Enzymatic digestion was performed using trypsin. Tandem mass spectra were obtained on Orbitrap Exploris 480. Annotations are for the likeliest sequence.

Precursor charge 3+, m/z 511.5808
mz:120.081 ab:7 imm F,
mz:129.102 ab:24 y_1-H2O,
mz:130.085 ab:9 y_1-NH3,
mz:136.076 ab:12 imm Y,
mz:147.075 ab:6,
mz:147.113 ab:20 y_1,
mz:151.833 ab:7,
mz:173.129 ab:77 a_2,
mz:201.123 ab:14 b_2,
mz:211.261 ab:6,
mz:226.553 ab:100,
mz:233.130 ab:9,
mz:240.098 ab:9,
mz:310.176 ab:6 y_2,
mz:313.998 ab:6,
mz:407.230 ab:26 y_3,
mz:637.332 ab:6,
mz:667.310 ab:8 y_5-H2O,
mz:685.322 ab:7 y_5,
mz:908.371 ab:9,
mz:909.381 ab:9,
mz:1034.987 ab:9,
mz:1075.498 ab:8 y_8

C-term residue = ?
K, that is, lysine.

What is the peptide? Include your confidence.
SIEQFKDYDPYK
Confidence in the match: very high, 99%

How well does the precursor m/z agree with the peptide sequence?
m/z calculated: 511.5804. Resulting error: +0.7 ppm.

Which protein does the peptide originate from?
Beta-glucosidase/6-phospho-beta-glucosidase/beta-galactosidase (SAMN02745226_00405, A0A1M7S144), residues 451 to 462.